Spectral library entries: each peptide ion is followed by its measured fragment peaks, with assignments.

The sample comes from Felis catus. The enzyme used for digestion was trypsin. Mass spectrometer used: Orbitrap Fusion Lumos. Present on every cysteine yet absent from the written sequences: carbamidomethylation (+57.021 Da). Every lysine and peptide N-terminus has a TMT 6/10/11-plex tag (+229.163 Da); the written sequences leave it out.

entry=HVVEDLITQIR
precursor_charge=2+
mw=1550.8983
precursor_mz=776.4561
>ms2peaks
110.071/96 [Imm-H]
158.092/70 [y1-NH3]
173.149/83
175.118/363 [y1]
175.156/75
178.237/194
188.159/69
230.114/55 [internal TQ]
230.170/1000 [tag ion]
248.180/78
271.176/102 [y2-NH3]
288.745/40
339.234/243 [a1]
362.207/40
367.228/684 [b1]
376.274/93
381.225/52
390.200/80
405.220/250 [b5++]
416.260/67 [y3]
438.301/115 [a2]
461.764/95 [b6++]
466.297/479 [b2]
500.282/82 [y4-NH3]
503.284/99
517.310/54 [y4]
559.825/60 [b8-H2O++]
565.364/133 [b3]
568.828/51 [b8++]
574.321/130
585.379/65
614.382/52
653.131/45
694.406/96 [b4]
700.379/62
743.476/719 [y6]
744.399/998
753.457/52
754.441/97
767.437/114
809.434/551 [b5]
822.466/40
826.526/77
858.502/173 [y7]
894.522/48 [a6]
914.472/116
922.517/321 [b6]
957.745/42
969.547/54
985.510/68
987.547/250 [y8]
1007.614/51
1035.601/181 [b7]
1042.581/42
1086.613/589 [y9]
1118.639/124 [b8-H2O]
1185.682/588 [y10]
1322.740/343
1330.656/79
1377.751/57
1379.766/78
1393.769/149
1394.776/469
1396.784/415
$$$$
Confidence in the match: very strong, 99%

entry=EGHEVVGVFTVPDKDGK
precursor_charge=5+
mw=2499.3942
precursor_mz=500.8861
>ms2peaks
110.071/65 [Imm-H]
120.080/204 [Imm-F]
136.075/28
178.236/60
185.091/25
230.170/179 [tag ion]
231.112/49
263.152/34
277.150/61 [b3++]
327.673/55
341.671/377 [b4++]
343.189/43
343.254/25
348.204/43
359.211/29 [b1]
362.202/99
368.201/26
373.224/154 [y6+++]
376.275/79 [y1]
377.208/124
387.201/23
388.238/453 [a2]
391.205/298 [b5++]
402.217/313
413.562/24
416.234/68 [b2]
426.741/33
430.248/50
430.286/35
433.296/153 [y2]
435.736/27
440.739/120 [b6++]
453.293/234 [y4++]
455.316/43
457.296/25
469.249/599 [b7++]
471.311/35
473.290/153 [internal DK]
473.327/292
483.311/110
504.786/96
510.806/163 [y5++]
518.783/190 [b8++]
548.323/42 [y3]
553.291/70 [b3]
558.831/49
559.332/1000 [y6++]
586.336/53
592.817/46
608.867/23 [y7++]
609.367/28 [y7++ iso1]
633.835/83 [b10-H2O++]
634.337/122 [b10-H2O++ iso1]
682.332/104 [b4]
685.370/45 [internal PDKD]
723.396/40
748.457/31
781.399/92 [b5]
845.499/24
880.468/37 [b6]
937.487/44 [b7]
959.531/26
960.530/103
1036.565/23 [b8]
$$$$
Confidence in the match: very strong, 99%

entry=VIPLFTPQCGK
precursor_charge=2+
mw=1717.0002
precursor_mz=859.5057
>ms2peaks
110.071/24
175.118/47
183.148/35
188.159/24
211.143/58
230.169/445 [tag ion]
276.165/166
301.242/207 [a1]
328.253/51
329.237/552 [b1]
333.214/34
358.212/29 [internal PLF]
359.211/56
361.209/123
376.274/64 [y1]
391.192/28
414.326/80 [a2]
433.295/34 [y2]
442.321/391 [b2]
446.298/19
447.302/38
472.295/30
474.293/97
475.295/128
492.300/34
539.373/24 [b3]
545.329/86
546.333/99
572.342/19
587.321/106
593.326/76 [y3]
646.377/21
647.380/62
652.457/67 [b4]
661.317/20
674.372/230
675.374/706
700.404/59
704.357/24 [y4-NH3]
717.415/19
718.416/131
721.385/21 [y4]
745.408/194
746.411/1000
792.343/19
795.469/28
799.523/47 [b5]
813.487/79
818.435/476 [y5]
828.003/24
831.499/99
875.455/29
900.572/49 [b6]
919.482/116 [y6]
926.570/21
1066.549/90 [y7]
1131.595/44
1179.638/25 [y8]
1232.644/19
1246.618/21
1276.683/375 [y9]
1359.699/24
1389.765/54 [y10]
1560.830/36
$$$$
Confidence in the match: very strong, 99%

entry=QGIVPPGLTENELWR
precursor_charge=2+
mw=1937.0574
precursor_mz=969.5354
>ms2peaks
110.070/33
136.075/28
138.054/23
158.092/18 [y1-NH3]
158.529/19
159.091/24 [Imm-W]
175.118/88 [y1]
175.155/23
178.239/52
201.051/17
204.086/32
223.787/19
230.169/179 [tag ion]
244.092/24 [internal EN]
247.196/23
248.180/36
248.195/20
330.233/70 [a1]
358.228/179 [b1]
361.197/28 [y2]
365.216/22 [internal PPGL]
376.274/33
410.373/18
415.249/319 [b2]
474.279/65 [y3]
500.338/286 [a3]
501.319/25
527.342/26
528.333/790 [b3]
554.760/22
558.342/40
567.910/19
583.409/39
598.363/23
599.405/109 [a4]
607.811/24 [y10++]
620.343/18
627.401/646 [b4]
642.956/22
656.335/78 [y11++]
671.428/50
709.352/22
717.365/92 [y5]
732.895/21
766.927/20
784.511/31
785.513/32
838.390/55
951.472/32
960.526/36 [parent-H2O++]
1004.120/22
1117.559/78 [y9]
1155.568/24
1214.611/132 [y10]
1267.646/25
1293.657/95 [y11-H2O]
1294.643/90 [y11-NH3]
1311.663/1000 [y11]
1410.732/180 [y12]
1523.821/25 [y13]
1580.836/145 [y14]
1780.929/61
1783.938/88
1941.007/22
$$$$
Confidence in the match: very strong, 99%